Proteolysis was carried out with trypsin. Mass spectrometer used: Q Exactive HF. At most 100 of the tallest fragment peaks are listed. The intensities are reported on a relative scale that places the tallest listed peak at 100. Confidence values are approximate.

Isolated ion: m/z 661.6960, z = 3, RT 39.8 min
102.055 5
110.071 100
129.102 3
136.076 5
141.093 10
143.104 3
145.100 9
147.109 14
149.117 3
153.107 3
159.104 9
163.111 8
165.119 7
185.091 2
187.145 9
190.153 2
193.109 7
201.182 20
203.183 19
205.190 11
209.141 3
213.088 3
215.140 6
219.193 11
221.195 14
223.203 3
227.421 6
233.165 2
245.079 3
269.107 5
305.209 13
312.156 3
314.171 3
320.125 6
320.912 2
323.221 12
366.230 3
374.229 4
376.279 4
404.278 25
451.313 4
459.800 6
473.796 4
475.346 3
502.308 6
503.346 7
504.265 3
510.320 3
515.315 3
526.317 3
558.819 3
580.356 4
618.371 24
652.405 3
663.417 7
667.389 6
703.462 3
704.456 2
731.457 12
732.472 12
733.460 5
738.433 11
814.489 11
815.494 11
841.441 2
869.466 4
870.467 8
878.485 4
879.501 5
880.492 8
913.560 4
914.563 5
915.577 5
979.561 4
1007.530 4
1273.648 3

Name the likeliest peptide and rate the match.
[+304.2054]-VVDLM[+15.9949]VHMASK[+304.2054]E
Est. probability: 0.99

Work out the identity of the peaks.
mz,ion
102.06,imm. E
110.07,imm. H
305.21,tag ion
404.28,b1
475.35,a2
503.35,b2
580.36,y2
618.37,b3
667.39,y3
703.46,a4
731.46,b4
814.49,b5-CH4SO
815.49,b5-CH4SO isotope
869.47,y5
878.49,b5
913.56,b6-CH4SO

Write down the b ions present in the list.
b1, b2, b3, b4 and b5.